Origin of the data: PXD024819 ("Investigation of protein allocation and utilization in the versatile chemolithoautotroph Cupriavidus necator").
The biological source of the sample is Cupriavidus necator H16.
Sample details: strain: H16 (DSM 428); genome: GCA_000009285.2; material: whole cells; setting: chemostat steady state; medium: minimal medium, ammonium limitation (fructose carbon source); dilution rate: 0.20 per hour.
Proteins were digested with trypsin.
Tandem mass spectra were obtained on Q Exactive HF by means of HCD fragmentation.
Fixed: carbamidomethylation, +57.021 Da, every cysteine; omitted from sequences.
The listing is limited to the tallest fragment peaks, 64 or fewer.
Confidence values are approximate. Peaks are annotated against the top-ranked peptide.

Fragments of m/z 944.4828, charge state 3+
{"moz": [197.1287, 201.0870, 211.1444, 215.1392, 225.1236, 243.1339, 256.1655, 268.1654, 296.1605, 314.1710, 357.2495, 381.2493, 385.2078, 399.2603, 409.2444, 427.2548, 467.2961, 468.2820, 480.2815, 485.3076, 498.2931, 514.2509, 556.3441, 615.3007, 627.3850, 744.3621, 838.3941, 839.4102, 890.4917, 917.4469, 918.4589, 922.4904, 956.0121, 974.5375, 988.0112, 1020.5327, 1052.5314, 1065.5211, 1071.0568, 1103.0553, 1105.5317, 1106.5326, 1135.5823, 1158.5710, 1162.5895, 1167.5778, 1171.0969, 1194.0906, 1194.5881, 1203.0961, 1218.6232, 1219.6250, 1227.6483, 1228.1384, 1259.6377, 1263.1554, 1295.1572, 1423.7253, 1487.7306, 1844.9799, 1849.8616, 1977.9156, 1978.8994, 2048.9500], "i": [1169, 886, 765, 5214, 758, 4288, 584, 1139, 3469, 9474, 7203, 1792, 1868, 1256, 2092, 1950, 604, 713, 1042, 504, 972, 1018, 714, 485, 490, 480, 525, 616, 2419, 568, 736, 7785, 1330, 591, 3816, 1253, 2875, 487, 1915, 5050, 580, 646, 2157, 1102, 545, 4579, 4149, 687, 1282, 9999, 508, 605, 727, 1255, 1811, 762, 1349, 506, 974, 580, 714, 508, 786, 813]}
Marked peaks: y3+ 357.25, y4+ 485.31, y5+ 556.34, y6+ 627.39, y9+ 974.54, y17++ 922.49, y18++ 988.01, y19++ 1052.53, y20++ 1103.06, y21++ 1167.58, y22++ 1203.10, y23++ 1259.64, y24++ 1295.16, b2+ 243.13, b3+ 314.17, b4+ 427.25, b5+ 498.29, y4-H2O+ 467.30, y4-NH3+ 468.28, y11-H2O+ 1227.65, y17-CH4SO++ 890.49, y18-CH4SO++ 956.01, y19-CH4SO++ 1020.53, y20-CH4SO++ 1071.06, y21-CH4SO++ 1135.58, y21-H2O++ 1158.57, y22-CH4SO++ 1171.10, y22-H2O++ 1194.09, y22-NH3++ 1194.59, y24-CH4SO++ 1263.16, b2-H2O+ 225.12, b3-H2O+ 296.16, b4-H2O+ 409.24, b5-H2O+ 480.28, b8-H2O+ 839.41, a2+ 215.14, a4+ 399.26, internal AE 201.09, internal PL 211.14, internal AIA 256.17, internal PGL 268.17, internal AIAE 385.21
Possible sequences:
#1 EIAIAETEMPGLM(ox)AIRDEFAAAQPLK, near certain
Elemental formula: C124H203N31O40S2
Explained intensity: 86%
Cleavages seen: 13 of 25
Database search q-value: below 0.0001
From protein: Adenosylhomocysteinase (ahcY, Q0KF25)
Observed mass: 2830.427 Da